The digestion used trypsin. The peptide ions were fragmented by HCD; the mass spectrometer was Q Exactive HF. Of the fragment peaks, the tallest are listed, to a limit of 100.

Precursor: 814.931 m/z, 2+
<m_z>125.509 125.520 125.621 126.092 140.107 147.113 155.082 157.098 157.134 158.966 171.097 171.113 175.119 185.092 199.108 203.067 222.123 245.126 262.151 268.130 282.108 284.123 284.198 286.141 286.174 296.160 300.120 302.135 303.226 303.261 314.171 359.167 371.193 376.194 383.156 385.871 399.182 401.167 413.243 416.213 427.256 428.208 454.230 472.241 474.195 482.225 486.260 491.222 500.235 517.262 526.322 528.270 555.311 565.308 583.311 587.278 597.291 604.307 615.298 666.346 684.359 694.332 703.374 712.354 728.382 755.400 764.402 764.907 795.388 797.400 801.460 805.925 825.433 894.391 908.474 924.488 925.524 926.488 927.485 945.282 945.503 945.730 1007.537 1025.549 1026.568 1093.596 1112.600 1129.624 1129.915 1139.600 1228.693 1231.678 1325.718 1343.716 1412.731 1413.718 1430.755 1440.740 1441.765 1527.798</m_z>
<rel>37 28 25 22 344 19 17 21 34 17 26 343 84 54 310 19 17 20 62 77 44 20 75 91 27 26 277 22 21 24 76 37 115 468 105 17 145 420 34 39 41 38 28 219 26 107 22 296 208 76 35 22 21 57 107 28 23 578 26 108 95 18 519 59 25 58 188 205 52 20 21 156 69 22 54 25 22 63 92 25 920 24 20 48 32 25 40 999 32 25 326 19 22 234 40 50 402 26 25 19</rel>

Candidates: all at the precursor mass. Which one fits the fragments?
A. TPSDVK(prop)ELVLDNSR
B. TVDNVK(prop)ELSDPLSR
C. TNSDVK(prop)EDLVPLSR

Choice A, TPSDVK(prop)ELVLDNSR.

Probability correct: 0.90
Fragment ions: 175.119 (y1), 262.151 (y2), 376.194 (y3), 491.222 (y4), 604.307 (y5), 703.374 (y6), 945.503 (y8), 1129.624 (y9), 1228.693 (y10), 1343.716 (y11), 1430.755 (y12), 1527.798 (y13), 764.402 (y13^2+), 199.108 (b2), 286.141 (b3), 401.167 (b4), 500.235 (b5), 684.359 (b6), 926.488 (b8), 1025.549 (b9), 245.126 (y2-NH3), 359.167 (y3-NH3), 474.195 (y4-NH3), 587.278 (y5-NH3), 927.485 (y8-H2O), 1112.600 (y9-NH3), 1325.718 (y11-H2O), 1412.731 (y12-H2O), 1413.718 (y12-NH3), 755.400 (y13-H2O^2+), 268.130 (b3-H2O), 383.156 (b4-H2O), 482.225 (b5-H2O), 666.346 (b6-H2O), 795.388 (b7-H2O), 908.474 (b8-H2O), 1007.537 (b9-H2O), 171.113 (a2), 472.241 (a5), 805.925 (prec-H2O^2+), 157.098 (internal-PS-CO), 185.092 (internal-PS), 203.067 (internal-SD), 282.108 (internal-PSD-H2O), 284.123 (internal-SDV-H2O), 284.198 (internal-VK(prop)), 296.160 (internal-K(prop)E-H2O), 300.120 (internal-PSD), 302.135 (internal-SDV), 314.171 (internal-K(prop)E), 413.243 (internal-VK(prop)E), 427.256 (internal-K(prop)EL), 486.260 (internal-SDVK(prop)), 526.322 (internal-VK(prop)EL), 528.270 (internal-DVK(prop)E), 583.311 (internal-PSDVK(prop)), 712.354 (internal-PSDVK(prop)E), 764.907 (y13^2+ iso1)